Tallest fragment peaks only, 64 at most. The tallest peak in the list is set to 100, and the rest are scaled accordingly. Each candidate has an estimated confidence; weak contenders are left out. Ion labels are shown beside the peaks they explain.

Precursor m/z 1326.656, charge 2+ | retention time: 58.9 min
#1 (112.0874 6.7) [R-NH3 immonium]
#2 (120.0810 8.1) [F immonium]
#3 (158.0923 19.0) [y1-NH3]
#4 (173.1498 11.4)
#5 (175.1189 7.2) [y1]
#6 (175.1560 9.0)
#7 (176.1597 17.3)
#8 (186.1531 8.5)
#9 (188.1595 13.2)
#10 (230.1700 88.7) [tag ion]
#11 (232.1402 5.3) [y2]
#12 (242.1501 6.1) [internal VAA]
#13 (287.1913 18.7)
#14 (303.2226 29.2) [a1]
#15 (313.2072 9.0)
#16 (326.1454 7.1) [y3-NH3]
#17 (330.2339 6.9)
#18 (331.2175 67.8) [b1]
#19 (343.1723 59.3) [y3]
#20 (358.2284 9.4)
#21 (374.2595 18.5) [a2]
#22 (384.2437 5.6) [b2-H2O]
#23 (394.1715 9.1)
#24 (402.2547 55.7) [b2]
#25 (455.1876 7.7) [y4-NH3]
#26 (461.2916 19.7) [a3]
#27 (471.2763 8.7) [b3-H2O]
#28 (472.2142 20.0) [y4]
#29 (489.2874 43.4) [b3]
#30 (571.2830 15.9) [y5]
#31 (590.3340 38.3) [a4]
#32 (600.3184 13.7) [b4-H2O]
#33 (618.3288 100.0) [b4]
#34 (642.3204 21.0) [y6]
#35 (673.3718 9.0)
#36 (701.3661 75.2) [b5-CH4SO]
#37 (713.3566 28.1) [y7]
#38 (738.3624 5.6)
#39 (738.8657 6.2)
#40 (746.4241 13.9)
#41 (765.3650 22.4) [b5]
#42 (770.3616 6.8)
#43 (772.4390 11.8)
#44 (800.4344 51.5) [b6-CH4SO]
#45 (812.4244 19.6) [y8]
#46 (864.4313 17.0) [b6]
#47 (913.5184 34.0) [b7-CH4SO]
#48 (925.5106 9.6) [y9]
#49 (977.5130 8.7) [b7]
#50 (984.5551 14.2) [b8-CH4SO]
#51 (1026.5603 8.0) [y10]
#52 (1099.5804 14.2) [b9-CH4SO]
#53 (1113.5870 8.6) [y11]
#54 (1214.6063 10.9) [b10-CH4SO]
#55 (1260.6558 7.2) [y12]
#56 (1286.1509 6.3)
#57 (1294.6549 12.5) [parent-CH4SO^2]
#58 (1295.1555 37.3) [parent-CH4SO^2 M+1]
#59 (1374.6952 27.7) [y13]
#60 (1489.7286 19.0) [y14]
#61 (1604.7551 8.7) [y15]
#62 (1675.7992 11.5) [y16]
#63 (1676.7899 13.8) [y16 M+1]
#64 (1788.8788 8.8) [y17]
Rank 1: (tmt)-TASEM(ox)VLADDNFSTIVAAVEE(-h2o)GR
Posterior probability: 85%
Formula: C110[13C]4H183N28[15N]O41S
Theoretical neutral mass: 2651.2952 Da
Backbone bonds with an ion: 22 of 22
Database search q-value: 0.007
Precursor neutral mass: 2651.297 Da

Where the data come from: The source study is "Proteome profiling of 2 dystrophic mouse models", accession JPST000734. Sample organism: Mus musculus. Recorded for this sample: strain: C57BL/6 background; material: tibialis anterior muscle; health: mixed: healthy and Duchenne muscular dystrophy models; time: 16 weeks of age; multiplexed genotypes: wild type, mdx, mdx52 (3 mice each); fraction: IEF fraction 09. The sample was digested using trypsin. Instrument used: Q Exactive. Fragmentation used: HCD.